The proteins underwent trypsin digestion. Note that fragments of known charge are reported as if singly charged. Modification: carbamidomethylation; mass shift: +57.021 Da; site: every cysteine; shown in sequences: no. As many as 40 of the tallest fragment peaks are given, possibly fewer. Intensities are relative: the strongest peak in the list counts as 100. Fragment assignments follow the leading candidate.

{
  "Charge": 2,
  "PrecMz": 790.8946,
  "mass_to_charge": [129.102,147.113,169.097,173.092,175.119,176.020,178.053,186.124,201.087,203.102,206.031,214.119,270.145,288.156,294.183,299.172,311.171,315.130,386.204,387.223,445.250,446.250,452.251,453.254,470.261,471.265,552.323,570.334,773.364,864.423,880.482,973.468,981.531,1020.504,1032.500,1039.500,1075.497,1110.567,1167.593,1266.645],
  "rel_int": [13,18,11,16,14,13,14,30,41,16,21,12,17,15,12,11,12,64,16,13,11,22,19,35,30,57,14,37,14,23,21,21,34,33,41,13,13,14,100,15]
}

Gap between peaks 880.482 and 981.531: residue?
Delta = 101.049; match: threonine (T) (residue mass 101.048).

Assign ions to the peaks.
129.102 = y1-H2O, 147.113 = y1, 173.092 = a2, 201.087 = b2, 315.130 = b3, 880.482 = y8, 981.531 = y9, 1110.567 = y10, 1167.593 = y11

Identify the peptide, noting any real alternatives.
AENVGETTMSTTLVK
Conf.: 99%
Next best: -

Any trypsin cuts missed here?
No missed cleavages.